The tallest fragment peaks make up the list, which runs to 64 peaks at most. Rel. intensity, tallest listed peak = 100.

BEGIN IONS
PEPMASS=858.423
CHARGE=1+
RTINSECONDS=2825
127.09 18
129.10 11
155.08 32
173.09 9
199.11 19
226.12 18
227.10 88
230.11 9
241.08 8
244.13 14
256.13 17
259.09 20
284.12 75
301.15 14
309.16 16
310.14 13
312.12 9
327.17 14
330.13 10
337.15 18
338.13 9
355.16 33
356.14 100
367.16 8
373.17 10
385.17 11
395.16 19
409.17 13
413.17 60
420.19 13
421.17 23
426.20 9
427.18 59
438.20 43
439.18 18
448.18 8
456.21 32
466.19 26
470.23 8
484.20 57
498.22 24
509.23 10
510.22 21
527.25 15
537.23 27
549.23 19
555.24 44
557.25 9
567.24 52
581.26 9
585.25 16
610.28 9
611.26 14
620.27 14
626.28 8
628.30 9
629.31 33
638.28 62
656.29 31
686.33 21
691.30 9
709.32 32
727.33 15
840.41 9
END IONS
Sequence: TAGPEEAAL - 99%
Mods: none
Calculated monoisotopic mass: 857.4131 Da
Share of listed intensity explained: 54%
Cleavages seen: 7 of 8
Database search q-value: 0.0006
Protein match: Thioredoxin-related transmembrane protein 4 (TMX4, Q9H1E5)
Residues: 24-32
Species: Homo sapiens
Neutral mass: 857.416 Da
Fragment annotation:
* 629.31 = y6
* 686.33 = y7 +G
* 173.09 = b2 +TA
* 230.11 = b3 +G
* 327.17 = b4 +P
* 456.21 = b5 +E
* 585.25 = b6 +E
* 656.29 = b7 +A
* 727.33 = b8 +A
* 309.16 = b4-H2O
* 438.20 = b5-H2O
* 567.24 = b6-H2O
* 638.28 = b7-H2O
* 709.32 = b8-H2O
* 557.25 = a6
* 628.30 = a7
* 840.41 = p-H2O
* 226.12 = int AGP
* 284.12 = int GPE
* 312.12 = int EEA-H2O
* 330.13 = int EEA
* 338.13 = int PEE-H2O
* 355.16 = int AGPE
* 356.14 = int PEE
* 413.17 = int GPEE
* 427.18 = int PEEA
* 498.22 = int PEEAA

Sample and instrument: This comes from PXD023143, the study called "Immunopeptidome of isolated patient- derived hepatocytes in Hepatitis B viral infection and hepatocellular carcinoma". Derived from Homo sapiens. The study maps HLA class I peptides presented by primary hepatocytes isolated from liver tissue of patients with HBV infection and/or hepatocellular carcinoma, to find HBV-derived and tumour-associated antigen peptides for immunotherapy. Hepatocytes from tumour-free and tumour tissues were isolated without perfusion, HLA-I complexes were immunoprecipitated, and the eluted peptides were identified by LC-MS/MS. The sample: extract: HLA-I bound peptides (immunoprecipitation). Protease digestion: not performed. Mass spectrometer Orbitrap Fusion Lumos, fragmentation HCD.